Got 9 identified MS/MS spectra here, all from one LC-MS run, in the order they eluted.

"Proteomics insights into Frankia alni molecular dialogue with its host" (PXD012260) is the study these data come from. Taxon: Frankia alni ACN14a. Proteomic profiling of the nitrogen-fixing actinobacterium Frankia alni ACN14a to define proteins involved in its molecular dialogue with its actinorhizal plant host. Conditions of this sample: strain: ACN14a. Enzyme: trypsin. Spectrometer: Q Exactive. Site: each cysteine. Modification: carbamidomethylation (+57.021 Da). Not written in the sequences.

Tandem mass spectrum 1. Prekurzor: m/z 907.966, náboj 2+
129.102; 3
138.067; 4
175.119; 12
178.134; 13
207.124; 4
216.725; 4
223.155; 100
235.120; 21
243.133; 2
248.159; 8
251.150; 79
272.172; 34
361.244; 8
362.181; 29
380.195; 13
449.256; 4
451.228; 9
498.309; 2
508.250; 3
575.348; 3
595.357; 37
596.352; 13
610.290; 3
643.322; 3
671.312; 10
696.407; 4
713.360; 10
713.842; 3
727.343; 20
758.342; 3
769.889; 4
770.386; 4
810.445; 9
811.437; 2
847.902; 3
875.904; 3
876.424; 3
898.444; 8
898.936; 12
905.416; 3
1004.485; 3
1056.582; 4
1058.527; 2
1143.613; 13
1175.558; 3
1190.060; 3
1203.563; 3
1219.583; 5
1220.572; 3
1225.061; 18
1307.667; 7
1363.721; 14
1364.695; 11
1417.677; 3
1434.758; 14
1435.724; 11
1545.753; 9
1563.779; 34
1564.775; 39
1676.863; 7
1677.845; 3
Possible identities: {"HIEAGYSFVNTPHITK with an M+1 precursor": "99%"}
Explained intensity: 74%; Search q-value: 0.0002
Ions assigned: 129.102 -> y1-H2O, 207.124 -> internal PH-CO, 223.155 -> a2, 235.120 -> internal PH, 243.133 -> internal IE, 248.159 -> y2, 251.150 -> b2, 361.244 -> y3, 362.181 -> b3-H2O, 380.195 -> b3, 451.228 -> b4, 498.309 -> y4, 508.250 -> b5, 595.357 -> y5, 610.290 -> b11(2+), 643.322 -> a6, 671.312 -> b6, 696.407 -> y6, 727.343 -> b13(2+), 758.342 -> b7, 810.445 -> y7, 898.444 -> precursor-H2O(2+), 898.936 -> precursor-NH3(2+), 905.416 -> b8, 1004.485 -> b9, 1056.582 -> y9, 1143.613 -> y10, 1219.583 -> b11, 1363.721 -> y12, 1434.758 -> y13, 1545.753 -> y14-H2O, 1563.779 -> y14, 1564.775 -> y14 isotope, 1676.863 -> y15

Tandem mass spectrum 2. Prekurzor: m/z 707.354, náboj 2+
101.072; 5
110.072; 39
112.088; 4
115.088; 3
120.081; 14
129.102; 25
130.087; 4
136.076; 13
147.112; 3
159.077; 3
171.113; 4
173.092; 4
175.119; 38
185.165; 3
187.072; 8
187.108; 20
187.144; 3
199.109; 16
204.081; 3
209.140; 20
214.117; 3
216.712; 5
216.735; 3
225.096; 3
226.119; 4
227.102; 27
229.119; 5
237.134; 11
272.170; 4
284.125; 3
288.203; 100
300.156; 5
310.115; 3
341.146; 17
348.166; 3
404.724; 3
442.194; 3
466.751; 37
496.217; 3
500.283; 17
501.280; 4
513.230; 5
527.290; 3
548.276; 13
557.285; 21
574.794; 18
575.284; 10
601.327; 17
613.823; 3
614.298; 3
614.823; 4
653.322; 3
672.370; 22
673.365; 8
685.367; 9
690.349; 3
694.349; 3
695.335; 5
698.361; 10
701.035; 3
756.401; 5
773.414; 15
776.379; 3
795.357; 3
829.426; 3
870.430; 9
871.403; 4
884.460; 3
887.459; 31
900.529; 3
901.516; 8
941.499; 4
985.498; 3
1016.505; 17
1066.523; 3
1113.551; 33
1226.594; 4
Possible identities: {"ADLPENTATPDIR with an M+1 precursor": "99%"}
Explained intensity: 55%; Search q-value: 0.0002
Ions assigned: 112.088 -> R-NH3 immonium, 159.077 -> a2, 171.113 -> internal TP-CO, 173.092 -> internal TA, 175.119 -> y1, 187.072 -> b2, 199.109 -> internal TP, 227.102 -> internal PE, 229.119 -> internal DL, 288.203 -> y2, 300.156 -> b3, 341.146 -> internal PEN, 442.194 -> internal PENT, 500.283 -> y4, 513.230 -> internal PENTA, 548.276 -> y10-H2O(2+), 557.285 -> y10(2+), 601.327 -> y5, 613.823 -> y11(2+), 672.370 -> y6, 756.401 -> y7-NH3, 773.414 -> y7, 795.357 -> b8-NH3, 870.430 -> y8-NH3, 887.459 -> y8, 1016.505 -> y9, 1113.551 -> y10

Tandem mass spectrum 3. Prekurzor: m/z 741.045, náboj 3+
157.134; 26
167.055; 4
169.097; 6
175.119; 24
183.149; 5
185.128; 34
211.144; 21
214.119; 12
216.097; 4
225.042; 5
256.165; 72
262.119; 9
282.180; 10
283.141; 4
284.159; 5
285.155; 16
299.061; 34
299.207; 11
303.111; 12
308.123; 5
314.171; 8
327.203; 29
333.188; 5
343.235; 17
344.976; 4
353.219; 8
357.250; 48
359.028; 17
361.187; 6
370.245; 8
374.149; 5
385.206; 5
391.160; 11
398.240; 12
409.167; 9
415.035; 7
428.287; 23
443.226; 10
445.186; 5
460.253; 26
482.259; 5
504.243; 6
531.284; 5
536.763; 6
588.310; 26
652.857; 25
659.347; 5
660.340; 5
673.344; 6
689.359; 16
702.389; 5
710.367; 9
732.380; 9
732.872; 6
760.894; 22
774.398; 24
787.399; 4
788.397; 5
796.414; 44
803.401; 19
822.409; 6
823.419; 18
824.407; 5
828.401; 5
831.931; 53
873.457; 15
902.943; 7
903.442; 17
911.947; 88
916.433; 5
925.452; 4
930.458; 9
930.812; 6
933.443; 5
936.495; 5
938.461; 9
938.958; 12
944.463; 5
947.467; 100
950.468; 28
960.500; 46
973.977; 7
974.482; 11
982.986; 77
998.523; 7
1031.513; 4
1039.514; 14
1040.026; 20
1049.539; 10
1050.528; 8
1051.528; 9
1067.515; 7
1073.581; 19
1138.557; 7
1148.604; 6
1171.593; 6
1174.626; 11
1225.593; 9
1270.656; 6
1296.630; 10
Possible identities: {"AALAACAATDRVVFNTGAPSTR with an M+1 precursor": "99%"}
Explained intensity: 60%; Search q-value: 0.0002
Ions assigned: 157.134 -> internal AL-CO, 169.097 -> internal AP, 175.119 -> y1, 185.128 -> internal AL, 216.097 -> internal NT, 256.165 -> b3, 262.119 -> internal FN, 299.207 -> a4, 303.111 -> internal AAC, 327.203 -> b4, 361.187 -> internal VFN, 370.245 -> a5, 374.149 -> internal AACA, 398.240 -> b5, 443.226 -> y4-NH3, 460.253 -> y4, 531.284 -> y5, 536.763 -> b11(2+), 588.310 -> y6, 652.857 -> y12(2+), 689.359 -> y7, 710.367 -> y13(2+), 760.894 -> y14(2+), 796.414 -> y15(2+), 803.401 -> y8, 823.419 -> y16-NH3(2+), 831.931 -> y16(2+), 902.943 -> y17-H2O(2+), 903.442 -> y17-NH3(2+), 911.947 -> y17(2+), 933.443 -> y9-NH3, 938.461 -> y18-H2O(2+), 938.958 -> y18-NH3(2+), 947.467 -> y18(2+), 950.468 -> y9, 973.977 -> y19-H2O(2+), 974.482 -> y19-H2O(2+) isotope, 982.986 -> y19(2+), 1049.539 -> y10, 1148.604 -> y11, 1171.593 -> b12, 1270.656 -> b13

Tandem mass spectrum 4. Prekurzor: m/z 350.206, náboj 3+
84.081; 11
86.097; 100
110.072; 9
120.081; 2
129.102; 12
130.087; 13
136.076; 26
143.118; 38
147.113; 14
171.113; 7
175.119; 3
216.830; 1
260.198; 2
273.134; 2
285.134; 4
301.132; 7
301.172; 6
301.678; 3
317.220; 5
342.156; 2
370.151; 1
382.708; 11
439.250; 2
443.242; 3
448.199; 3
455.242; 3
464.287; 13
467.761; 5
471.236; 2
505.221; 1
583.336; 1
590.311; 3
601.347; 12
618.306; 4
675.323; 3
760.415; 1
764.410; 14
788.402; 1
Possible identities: {"IGLYHFGLK with an M+1 precursor": "99%"}
Explained intensity: 92%; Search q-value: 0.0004
Ions assigned: 84.081 -> K-NH3 immonium, 86.097 -> L/I immonium, 110.072 -> H immonium, 120.081 -> F immonium, 129.102 -> y1-H2O, 130.087 -> y1-NH3, 136.076 -> Y immonium, 143.118 -> a2, 147.113 -> y1, 171.113 -> b2, 260.198 -> y2, 273.134 -> internal YH-CO, 285.134 -> internal HF, 301.132 -> internal YH, 317.220 -> y3, 342.156 -> internal HFG, 382.708 -> y6(2+), 439.250 -> y7(2+), 448.199 -> internal YHF, 455.242 -> internal HFGL, 464.287 -> y4, 467.761 -> y8(2+), 471.236 -> internal GLYH, 505.221 -> internal YHFG, 601.347 -> y5, 760.415 -> a7, 764.410 -> y6, 788.402 -> b7

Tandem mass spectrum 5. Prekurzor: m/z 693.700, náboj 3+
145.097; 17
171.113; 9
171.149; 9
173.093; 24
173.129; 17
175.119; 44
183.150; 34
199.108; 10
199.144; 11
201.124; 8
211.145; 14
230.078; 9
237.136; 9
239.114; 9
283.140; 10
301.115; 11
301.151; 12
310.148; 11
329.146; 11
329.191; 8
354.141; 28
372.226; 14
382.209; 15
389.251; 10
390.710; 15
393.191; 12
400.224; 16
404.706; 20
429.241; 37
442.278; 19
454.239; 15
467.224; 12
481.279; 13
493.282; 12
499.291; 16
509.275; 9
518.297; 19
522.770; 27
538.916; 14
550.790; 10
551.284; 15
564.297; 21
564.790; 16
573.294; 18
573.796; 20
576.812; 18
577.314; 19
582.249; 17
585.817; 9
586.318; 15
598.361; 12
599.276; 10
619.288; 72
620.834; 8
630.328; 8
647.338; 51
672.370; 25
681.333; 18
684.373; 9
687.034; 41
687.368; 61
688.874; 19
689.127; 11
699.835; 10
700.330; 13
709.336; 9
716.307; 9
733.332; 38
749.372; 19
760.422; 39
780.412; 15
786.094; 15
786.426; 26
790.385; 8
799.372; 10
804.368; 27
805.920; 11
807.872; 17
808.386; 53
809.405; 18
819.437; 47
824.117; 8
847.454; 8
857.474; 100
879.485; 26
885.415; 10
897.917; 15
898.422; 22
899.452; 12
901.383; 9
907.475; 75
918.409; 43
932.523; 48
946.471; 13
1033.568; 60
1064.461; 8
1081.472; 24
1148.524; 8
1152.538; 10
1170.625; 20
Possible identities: {"HVRDNSVVHTLFTEIGPR with an M+2 precursor": "90%"}
Explained intensity: 35%; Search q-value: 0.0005
Ions assigned: 175.119 -> y1, 237.136 -> b2, 283.140 -> internal NSV-H2O, 301.151 -> internal NSV, 329.191 -> y3, 404.706 -> b7(2+), 442.278 -> y4, 454.239 -> b8(2+), 522.770 -> b9(2+), 573.294 -> b10(2+), 573.796 -> b10(2+) isotope, 576.812 -> y10-H2O(2+), 577.314 -> y10-H2O(2+) isotope, 585.817 -> y10(2+), 586.318 -> y10(2+) isotope, 620.834 -> b11-H2O(2+), 672.370 -> y6, 687.034 -> precursor-H2O(3+), 687.368 -> precursor-NH3(3+), 709.336 -> b6, 809.405 -> b14-H2O(2+), 819.437 -> y7, 879.485 -> a8, 907.475 -> b8, 932.523 -> y8, 1033.568 -> y9, 1170.625 -> y10

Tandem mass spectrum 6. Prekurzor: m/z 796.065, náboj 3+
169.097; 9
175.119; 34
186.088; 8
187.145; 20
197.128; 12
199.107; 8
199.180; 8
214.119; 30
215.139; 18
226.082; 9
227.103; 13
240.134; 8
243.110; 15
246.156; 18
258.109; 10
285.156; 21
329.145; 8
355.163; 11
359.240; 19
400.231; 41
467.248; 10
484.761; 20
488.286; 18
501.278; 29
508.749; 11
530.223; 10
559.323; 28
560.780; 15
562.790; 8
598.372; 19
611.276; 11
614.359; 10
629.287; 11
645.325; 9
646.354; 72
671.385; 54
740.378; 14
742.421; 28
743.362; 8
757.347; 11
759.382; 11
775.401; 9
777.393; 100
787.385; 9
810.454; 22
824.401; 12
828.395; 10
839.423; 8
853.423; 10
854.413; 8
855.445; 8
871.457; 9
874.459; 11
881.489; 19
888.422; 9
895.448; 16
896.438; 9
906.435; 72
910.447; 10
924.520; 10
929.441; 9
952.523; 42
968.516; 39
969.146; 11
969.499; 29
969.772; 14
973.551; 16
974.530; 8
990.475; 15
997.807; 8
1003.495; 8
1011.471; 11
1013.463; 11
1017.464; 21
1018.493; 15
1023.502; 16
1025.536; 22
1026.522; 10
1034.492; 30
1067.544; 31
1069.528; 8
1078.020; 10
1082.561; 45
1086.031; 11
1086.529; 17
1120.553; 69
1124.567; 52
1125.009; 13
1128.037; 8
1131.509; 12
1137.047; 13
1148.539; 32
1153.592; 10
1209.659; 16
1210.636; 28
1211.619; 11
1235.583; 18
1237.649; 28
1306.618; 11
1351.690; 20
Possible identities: {"ITLNRPDAAN(deam)GLNQEMSAELAR with an M+1 precursor": "90%"}
Explained intensity: 48%
Ions assigned: 175.119 -> y1, 187.145 -> a2, 197.128 -> b2-H2O, 215.139 -> b2, 243.110 -> internal NQ, 246.156 -> y2, 258.109 -> internal QE, 285.156 -> internal GLN, 355.163 -> internal PDAA, 359.240 -> y3, 488.286 -> y4, 508.749 -> y9-H2O(2+), 559.323 -> y5, 562.790 -> b11(2+), 598.372 -> b5, 646.354 -> y6, 740.378 -> b14(2+), 759.382 -> y7-H2O, 777.393 -> y7, 810.454 -> b7, 881.489 -> b8, 888.422 -> y8-H2O, 906.435 -> y8, 952.523 -> b9, 1017.464 -> y9-NH3, 1034.492 -> y9, 1067.544 -> b10, 1086.031 -> y20(2+), 1086.529 -> y20(2+) isotope, 1124.567 -> b11, 1128.037 -> y21-NH3(2+), 1131.509 -> y10-NH3, 1148.539 -> y10, 1209.659 -> a12, 1237.649 -> b12, 1351.690 -> b13

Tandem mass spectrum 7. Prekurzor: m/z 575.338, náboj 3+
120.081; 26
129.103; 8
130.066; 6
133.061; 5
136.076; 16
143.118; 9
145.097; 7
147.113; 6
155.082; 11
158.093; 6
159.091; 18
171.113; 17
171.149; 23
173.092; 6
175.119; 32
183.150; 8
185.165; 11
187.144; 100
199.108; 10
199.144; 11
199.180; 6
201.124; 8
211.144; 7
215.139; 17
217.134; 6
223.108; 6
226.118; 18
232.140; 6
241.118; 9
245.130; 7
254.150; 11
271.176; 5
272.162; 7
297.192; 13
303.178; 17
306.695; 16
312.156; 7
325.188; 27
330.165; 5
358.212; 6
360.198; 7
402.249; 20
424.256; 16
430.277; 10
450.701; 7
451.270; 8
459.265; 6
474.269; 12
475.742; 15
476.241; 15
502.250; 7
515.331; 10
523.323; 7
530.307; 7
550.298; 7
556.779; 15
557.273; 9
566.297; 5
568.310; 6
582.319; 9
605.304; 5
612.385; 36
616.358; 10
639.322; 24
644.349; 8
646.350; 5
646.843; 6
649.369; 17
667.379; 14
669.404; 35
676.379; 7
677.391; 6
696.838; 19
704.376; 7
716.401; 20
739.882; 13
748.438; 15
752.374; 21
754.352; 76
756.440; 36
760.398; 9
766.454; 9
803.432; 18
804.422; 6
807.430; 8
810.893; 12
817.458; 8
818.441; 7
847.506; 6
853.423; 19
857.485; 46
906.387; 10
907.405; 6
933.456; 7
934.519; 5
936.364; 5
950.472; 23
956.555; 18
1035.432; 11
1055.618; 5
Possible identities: {"LGTAPGAVVVTSGPLVAGR with an M+2 precursor": "99%"}
Explained intensity: 34%; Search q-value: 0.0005
Ions assigned: 143.118 -> a2, 158.093 -> y1-NH3, 171.113 -> b2, 175.119 -> y1, 226.118 -> internal APG, 232.140 -> y2, 254.150 -> b3-H2O, 272.162 -> b3, 303.178 -> y3, 306.695 -> y6(2+), 325.188 -> b4-H2O, 402.249 -> y4, 424.256 -> internal PGAVV, 515.331 -> y5, 523.323 -> internal PGAVVV, 550.298 -> b7-H2O, 568.310 -> b7, 612.385 -> y6, 649.369 -> b8-H2O, 667.379 -> b8, 669.404 -> y7, 748.438 -> b9-H2O, 756.440 -> y8, 766.454 -> b9, 847.506 -> b10-H2O, 857.485 -> y9, 956.555 -> y10, 1055.618 -> y11

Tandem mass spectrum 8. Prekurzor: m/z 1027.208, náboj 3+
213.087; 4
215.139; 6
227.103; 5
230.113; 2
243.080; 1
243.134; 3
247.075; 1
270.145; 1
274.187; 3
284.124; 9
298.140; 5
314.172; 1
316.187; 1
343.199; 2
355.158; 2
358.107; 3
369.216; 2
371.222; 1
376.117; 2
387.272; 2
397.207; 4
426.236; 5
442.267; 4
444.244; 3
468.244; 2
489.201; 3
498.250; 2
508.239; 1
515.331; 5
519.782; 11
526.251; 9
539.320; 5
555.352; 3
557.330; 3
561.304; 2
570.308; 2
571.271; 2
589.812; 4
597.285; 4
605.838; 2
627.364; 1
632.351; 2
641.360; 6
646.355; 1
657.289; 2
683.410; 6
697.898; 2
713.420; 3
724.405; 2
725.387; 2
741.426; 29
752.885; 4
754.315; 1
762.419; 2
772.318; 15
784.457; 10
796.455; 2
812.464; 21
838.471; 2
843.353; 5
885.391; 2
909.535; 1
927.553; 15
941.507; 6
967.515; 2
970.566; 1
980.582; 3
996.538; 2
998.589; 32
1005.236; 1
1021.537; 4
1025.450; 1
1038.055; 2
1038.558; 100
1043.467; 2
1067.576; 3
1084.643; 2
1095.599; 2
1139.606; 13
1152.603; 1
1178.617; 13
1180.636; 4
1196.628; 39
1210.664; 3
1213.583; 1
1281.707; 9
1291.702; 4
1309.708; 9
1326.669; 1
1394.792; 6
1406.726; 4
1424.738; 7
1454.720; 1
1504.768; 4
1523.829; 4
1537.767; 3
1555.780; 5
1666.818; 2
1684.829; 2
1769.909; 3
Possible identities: {"TITGALKELAPDALEMDLGTPEAPEQLVR with an M+1 precursor": "99%"}
Explained intensity: 83%; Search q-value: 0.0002
Ions assigned: 213.087 -> internal PD, 215.139 -> b2, 227.103 -> internal PE, 230.113 -> internal TGA, 243.134 -> internal EL, 247.075 -> internal MD, 274.187 -> y2, 284.124 -> internal APD, 298.140 -> internal PEA, 314.172 -> internal ELA, 316.187 -> b3, 343.199 -> internal ITGA, 355.158 -> internal PEQ, 358.107 -> internal EMD-H2O, 369.216 -> internal LGTP, 376.117 -> internal EMD, 387.272 -> y3, 397.207 -> internal LAPD, 426.236 -> b5-H2O, 442.267 -> internal ALKE, 444.244 -> b5, 468.244 -> internal PEQL, 489.201 -> internal LEMD, 515.331 -> y4, 519.782 -> y9(2+), 526.251 -> internal PDALE, 539.320 -> b6-H2O, 557.330 -> b6, 561.304 -> y10-H2O(2+), 570.308 -> y10(2+), 589.812 -> y11-H2O(2+), 605.838 -> b12(2+), 632.351 -> b13-H2O(2+), 641.360 -> b13(2+), 646.355 -> y12-H2O(2+), 657.289 -> internal PDALEM, 697.898 -> b14(2+), 724.405 -> y6-NH3, 741.426 -> y6, 762.419 -> b15(2+), 796.455 -> b8-H2O, 812.464 -> y7, 909.535 -> b9-H2O, 927.553 -> b9, 941.507 -> y8, 980.582 -> b10-H2O, 998.589 -> b10, 1021.537 -> y9-NH3, 1038.558 -> y9, 1139.606 -> y10, 1178.617 -> y11-H2O, 1196.628 -> y11, 1210.664 -> b12, 1281.707 -> b13, 1291.702 -> y12-H2O, 1309.708 -> y12, 1394.792 -> b14, 1406.726 -> y13-H2O, 1424.738 -> y13, 1523.829 -> b15, 1537.767 -> y14-H2O, 1555.780 -> y14, 1666.818 -> y15-H2O, 1684.829 -> y15, 1769.909 -> b17

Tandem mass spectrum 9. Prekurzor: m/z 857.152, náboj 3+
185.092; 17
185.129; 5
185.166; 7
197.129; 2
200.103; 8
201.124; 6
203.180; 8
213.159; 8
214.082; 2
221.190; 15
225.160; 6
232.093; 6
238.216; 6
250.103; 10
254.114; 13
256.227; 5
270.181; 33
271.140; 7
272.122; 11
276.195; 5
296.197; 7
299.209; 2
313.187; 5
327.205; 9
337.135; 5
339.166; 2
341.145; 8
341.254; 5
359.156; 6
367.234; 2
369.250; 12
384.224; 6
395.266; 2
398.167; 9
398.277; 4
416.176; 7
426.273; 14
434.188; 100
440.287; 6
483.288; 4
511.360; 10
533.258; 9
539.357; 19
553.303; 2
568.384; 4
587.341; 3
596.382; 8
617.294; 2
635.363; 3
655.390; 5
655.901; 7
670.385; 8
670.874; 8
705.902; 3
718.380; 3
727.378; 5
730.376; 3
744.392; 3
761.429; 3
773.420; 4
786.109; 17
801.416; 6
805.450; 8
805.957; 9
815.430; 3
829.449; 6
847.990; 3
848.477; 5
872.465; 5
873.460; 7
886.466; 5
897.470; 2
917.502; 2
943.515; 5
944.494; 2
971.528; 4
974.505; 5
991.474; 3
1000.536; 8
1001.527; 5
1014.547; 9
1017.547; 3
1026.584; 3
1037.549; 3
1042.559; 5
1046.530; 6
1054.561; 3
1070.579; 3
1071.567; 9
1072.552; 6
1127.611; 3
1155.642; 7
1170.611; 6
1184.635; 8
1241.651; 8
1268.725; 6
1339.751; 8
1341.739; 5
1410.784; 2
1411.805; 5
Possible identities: {"GVIVGLGPLGYELAAQALLSLVPSSSG with an M+1 precursor": "99%"}
Explained intensity: 45%; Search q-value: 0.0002
Ions assigned: 232.093 -> y3-H2O, 250.103 -> y3, 254.114 -> internal PSS-H2O, 270.181 -> b3, 271.140 -> internal AAQ, 272.122 -> internal PSS, 313.187 -> internal QAL, 327.205 -> internal VGLG, 337.135 -> y4, 341.254 -> a4, 359.156 -> internal PSSS, 369.250 -> b4, 384.224 -> internal LAAQ, 398.277 -> a5, 416.176 -> y5-H2O, 426.273 -> b5, 434.188 -> y5, 511.360 -> a6, 533.258 -> y6, 539.357 -> b6, 568.384 -> a7, 596.382 -> b7, 1155.642 -> b12, 1268.725 -> b13, 1339.751 -> b14, 1410.784 -> b15